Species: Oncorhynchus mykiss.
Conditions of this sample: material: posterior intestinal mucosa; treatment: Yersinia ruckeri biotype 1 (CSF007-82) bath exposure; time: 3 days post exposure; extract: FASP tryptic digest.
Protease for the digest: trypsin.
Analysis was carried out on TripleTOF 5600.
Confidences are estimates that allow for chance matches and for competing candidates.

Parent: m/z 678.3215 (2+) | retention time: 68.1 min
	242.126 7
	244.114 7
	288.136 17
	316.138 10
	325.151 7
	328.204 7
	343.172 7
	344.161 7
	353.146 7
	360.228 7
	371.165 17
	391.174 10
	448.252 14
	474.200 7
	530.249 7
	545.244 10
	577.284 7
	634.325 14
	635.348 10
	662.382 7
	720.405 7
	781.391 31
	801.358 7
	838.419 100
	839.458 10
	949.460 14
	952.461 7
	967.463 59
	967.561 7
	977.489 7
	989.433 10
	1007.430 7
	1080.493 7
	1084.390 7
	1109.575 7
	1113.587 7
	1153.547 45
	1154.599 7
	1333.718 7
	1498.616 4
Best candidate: TTWEGFWTATR - 99%
PTMs: none
Elemental formula: C63H86N16O18
Calculated monoisotopic mass: 1354.6306 Da
Mass error: -1.6 ppm
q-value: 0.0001
Source protein: allantoinase (zgc:103559, A0A8C7NXP4)
Position in protein: 78-88
Taxon: Oncorhynchus mykiss
Measured neutral mass: 1354.628 Da
Residues the ladder does not order: T8-A9, T10-R11
Matched peaks: internal TW (288.14); b3-H2O (371.17); internal GFW (391.17); y4 (448.25); internal TWEG (474.20); y9^2 (577.28); y5 (634.33); y6 (781.39); y7 (838.42); y8-H2O (949.46); y8 (967.46); b9 (1080.49); y9 (1153.55)